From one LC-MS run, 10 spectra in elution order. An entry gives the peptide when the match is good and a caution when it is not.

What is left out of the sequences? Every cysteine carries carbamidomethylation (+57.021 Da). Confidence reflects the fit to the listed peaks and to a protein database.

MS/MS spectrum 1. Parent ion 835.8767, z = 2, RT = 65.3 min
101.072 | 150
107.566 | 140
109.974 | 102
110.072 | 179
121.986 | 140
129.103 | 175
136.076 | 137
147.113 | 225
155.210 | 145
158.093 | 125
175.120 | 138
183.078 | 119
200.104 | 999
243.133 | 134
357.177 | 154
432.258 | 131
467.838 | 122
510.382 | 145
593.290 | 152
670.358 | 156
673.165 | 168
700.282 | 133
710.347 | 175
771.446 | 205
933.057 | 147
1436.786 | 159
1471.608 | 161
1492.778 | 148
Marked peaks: no assignments
Peptide candidates: unidentified

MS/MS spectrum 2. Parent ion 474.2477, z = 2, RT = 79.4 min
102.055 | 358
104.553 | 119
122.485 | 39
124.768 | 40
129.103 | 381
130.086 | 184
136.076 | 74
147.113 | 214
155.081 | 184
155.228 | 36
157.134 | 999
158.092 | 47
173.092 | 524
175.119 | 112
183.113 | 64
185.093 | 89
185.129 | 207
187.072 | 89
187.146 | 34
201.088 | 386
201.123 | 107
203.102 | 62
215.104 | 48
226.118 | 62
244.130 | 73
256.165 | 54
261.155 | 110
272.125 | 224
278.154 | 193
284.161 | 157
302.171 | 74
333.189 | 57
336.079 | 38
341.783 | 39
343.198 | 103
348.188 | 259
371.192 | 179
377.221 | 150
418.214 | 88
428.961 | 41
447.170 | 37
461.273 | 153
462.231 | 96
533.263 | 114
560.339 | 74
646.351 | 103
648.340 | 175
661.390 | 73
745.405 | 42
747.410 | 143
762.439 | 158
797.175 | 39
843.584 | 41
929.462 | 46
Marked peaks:
- y1 +K, 147.113
- y2 +M, 278.154
- y3 +V, 377.221
- y6 +DGV, 648.340
- y7 +V, 747.410
- b2 +AE, 201.088
- y1-H2O, 129.103
- y1-NH3, 130.086
- a2, 173.092
- internal-GVV, 256.165
- internal-VDG, 272.125
- internal-VDGV, 371.192
- E immonium, 102.055
Peptide candidates:
* AEVDGVVMK (90%)
Monoisotopic mass: 946.4794 Da

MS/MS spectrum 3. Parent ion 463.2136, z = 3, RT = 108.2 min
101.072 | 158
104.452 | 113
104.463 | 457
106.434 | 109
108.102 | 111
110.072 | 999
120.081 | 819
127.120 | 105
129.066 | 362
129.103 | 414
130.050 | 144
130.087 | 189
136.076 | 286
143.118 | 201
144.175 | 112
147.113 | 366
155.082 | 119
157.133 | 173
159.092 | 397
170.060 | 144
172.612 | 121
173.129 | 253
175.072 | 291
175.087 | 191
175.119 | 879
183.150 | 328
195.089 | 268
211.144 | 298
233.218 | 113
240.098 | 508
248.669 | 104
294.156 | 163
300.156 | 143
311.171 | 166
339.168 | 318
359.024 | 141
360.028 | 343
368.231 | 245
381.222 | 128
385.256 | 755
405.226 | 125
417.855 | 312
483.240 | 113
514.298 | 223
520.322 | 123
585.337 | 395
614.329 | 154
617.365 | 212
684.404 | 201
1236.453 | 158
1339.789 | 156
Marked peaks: no assignments
Peptide candidates: not identified

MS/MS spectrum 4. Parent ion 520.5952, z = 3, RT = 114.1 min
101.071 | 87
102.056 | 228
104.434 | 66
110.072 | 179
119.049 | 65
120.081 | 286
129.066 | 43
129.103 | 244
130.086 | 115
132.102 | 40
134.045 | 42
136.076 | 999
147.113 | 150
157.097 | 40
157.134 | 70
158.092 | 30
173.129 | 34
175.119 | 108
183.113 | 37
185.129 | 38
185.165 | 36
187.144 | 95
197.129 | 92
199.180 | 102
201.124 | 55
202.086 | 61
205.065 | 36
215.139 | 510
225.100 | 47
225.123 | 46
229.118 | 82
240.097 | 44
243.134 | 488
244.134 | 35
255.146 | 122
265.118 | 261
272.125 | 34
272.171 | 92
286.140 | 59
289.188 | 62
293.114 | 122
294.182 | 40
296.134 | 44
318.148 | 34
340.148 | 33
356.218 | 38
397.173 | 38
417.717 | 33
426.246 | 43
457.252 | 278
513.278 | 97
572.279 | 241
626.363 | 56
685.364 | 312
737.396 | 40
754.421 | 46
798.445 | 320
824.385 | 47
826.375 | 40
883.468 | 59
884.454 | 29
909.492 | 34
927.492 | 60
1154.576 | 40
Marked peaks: no assignments
Peptide candidates: none found

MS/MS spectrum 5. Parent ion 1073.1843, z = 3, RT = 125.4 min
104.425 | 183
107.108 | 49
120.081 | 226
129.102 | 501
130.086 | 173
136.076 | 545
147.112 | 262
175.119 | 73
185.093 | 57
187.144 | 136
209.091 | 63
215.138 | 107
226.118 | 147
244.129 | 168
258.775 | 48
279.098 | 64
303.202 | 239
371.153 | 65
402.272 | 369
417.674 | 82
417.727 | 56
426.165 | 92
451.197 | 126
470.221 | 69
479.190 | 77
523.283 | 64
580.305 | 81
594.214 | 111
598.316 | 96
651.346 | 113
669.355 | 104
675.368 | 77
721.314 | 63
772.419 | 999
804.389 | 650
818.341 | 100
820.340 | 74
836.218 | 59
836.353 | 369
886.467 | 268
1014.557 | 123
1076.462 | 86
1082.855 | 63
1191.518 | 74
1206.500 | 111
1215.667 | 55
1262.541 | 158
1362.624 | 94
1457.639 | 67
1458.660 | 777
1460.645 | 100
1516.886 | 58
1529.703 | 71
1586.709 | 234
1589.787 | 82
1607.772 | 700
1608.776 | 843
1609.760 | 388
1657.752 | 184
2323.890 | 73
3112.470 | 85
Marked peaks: no assignments
Peptide candidates: unknown

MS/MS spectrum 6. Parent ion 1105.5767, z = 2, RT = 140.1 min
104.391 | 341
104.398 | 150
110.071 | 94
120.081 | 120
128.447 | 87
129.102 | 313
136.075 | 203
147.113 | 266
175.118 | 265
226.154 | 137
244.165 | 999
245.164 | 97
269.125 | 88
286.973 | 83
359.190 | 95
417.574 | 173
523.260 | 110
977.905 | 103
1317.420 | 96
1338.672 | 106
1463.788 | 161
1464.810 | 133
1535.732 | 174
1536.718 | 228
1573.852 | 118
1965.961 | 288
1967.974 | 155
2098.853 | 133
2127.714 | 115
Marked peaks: no assignments
Peptide candidates: no peptide assigned

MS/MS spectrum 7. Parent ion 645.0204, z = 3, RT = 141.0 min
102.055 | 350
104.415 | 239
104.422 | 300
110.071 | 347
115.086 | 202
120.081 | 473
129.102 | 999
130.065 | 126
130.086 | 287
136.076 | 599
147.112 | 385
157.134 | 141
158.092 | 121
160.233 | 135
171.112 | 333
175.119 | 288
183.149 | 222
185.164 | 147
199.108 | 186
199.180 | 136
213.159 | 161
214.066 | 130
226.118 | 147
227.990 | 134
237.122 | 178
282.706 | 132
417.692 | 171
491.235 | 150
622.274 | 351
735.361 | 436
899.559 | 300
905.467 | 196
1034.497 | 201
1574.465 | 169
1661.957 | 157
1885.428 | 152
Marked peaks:
- y1 +K, 147.112
- y8, 899.559
- b4, 491.235
- b5 +M, 622.274
- b6 +L, 735.361
- b8 +IG, 905.467
- b9 +E, 1034.497
- y1-H2O, 129.102
- y1-NH3, 130.086
- E immonium, 102.055
- Y immonium, 136.076
Peptide candidates:
* RNYGMLIGEPTAELIKK (90%)
Monoisotopic mass: 1932.0503 Da

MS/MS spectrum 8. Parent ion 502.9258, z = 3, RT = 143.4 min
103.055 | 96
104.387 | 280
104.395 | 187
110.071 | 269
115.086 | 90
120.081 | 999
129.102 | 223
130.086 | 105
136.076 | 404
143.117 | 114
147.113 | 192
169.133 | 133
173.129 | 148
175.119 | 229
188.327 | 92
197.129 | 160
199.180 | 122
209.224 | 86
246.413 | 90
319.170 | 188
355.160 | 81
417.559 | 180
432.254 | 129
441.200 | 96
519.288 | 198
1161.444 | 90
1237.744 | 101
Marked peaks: no assignments
Peptide candidates: not identified

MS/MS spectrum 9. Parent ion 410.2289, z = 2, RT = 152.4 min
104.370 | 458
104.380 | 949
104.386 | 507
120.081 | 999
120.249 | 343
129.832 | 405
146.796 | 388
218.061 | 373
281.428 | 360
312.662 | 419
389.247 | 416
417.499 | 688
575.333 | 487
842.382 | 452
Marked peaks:
- y6, 575.333
Peptide candidates:
* MLGKSAGR (60%)

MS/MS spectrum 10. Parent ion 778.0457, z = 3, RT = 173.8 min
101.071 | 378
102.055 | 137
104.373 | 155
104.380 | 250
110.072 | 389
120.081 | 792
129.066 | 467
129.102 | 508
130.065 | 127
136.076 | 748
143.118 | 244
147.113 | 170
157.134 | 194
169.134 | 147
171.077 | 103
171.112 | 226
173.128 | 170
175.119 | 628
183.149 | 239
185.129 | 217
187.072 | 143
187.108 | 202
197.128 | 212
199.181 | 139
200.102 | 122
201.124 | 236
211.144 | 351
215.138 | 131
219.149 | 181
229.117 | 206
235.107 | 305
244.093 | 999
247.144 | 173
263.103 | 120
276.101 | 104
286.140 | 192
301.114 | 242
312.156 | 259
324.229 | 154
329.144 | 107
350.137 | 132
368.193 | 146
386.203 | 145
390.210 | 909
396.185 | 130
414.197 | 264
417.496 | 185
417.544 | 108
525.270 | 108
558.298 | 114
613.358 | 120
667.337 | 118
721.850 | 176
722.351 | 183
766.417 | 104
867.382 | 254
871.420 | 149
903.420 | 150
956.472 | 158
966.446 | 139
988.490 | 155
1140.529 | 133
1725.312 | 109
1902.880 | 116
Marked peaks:
- y1 +R, 175.119
- y4 +GTG, 390.210
- y17^2, 903.420
- y19^2 +GI, 988.490
- b2 +GA, 129.066
- b3 +D, 244.093
- b5 +LG, 414.197
- b5-H2O, 396.185
- a2, 101.071
- a5, 386.203
- internal-DLG, 286.140
Peptide candidates:
* GADLGIALDGDADRLQM(ox)VDGTGR (70%)

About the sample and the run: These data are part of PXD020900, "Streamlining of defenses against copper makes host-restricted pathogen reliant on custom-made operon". Organism(s): Bordetella bronchiseptica. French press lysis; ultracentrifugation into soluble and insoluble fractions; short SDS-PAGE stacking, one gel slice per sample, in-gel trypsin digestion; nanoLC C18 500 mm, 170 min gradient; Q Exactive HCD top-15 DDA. Experimental condition: material: cells; medium: Stainer-Scholte medium. Digestion enzyme: trypsin. Instrument = Q Exactive.